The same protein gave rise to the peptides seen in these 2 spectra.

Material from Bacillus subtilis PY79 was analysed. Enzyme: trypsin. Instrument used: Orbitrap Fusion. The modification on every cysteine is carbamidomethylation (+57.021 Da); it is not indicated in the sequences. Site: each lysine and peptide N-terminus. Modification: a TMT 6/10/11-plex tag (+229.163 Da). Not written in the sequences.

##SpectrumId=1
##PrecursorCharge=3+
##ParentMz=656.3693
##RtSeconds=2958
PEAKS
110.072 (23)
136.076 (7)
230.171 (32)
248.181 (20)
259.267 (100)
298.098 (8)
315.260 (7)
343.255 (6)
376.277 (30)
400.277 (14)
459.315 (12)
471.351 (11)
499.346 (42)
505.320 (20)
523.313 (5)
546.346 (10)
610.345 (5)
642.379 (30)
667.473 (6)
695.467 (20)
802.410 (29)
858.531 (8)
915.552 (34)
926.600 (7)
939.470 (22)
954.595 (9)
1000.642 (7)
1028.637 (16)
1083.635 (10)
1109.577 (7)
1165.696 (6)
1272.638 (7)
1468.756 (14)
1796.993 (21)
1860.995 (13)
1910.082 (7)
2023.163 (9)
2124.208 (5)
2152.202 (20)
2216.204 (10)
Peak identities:
376.277  y1 +K
505.320  y2 +E
642.379  y3 +H
802.410  y4 +C
939.470  y5 +H
1109.577  y7 +GI
1272.638  y8 +Y
1468.756  y10 +PV
343.255  b1 +I
400.277  b2 +G
499.346  b3 +V
695.467  b5 +PV
858.531  b6 +Y
915.552  b7 +G
1028.637  b8 +I
1165.696  b9 +H
315.260  a1
471.351  a3
667.473  a5
1000.642  a8
298.098  int(HC)
110.072  immonium H
136.076  immonium Y
230.171  intact tag
Top hit: IGVPVYGIHCHEK
Probability correct: 99%

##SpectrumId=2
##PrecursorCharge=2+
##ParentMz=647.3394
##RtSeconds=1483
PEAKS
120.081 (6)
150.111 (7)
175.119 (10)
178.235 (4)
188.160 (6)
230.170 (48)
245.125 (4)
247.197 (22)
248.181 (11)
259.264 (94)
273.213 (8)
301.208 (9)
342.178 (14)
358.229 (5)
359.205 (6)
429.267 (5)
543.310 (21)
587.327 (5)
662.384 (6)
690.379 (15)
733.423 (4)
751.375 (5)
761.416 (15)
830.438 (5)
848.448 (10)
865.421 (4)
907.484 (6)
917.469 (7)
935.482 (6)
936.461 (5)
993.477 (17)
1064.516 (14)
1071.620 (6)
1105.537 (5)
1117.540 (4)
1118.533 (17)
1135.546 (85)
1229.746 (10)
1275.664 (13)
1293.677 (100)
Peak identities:
175.119  y1 +R
359.205  y3 +PS
751.375  y7
865.421  y8 +N
936.461  y9 +A
993.477  y10 +G
301.208  b1 +A
358.229  b2 +G
429.267  b3 +A
543.310  b4 +N
690.379  b5 +F
761.416  b6 +A
848.448  b7 +S
935.482  b8 +S
245.125  y2-NH3
342.178  y3-NH3
830.438  b7-H2O
917.469  b8-H2O
273.213  a1
662.384  a5
733.423  a6
907.484  a8
1293.677  parent
120.081  immonium F
230.170  intact tag
Top hit: AGANFASSPSR
Probability correct: 99%

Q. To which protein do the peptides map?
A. Sporulation-specific protease YabG (yabG, P37548).

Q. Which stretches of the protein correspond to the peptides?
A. IGVPVYGIHCHEK (131-143), AGANFASSPSR (222-232).

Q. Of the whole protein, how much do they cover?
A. 8% (24 of 290 residues).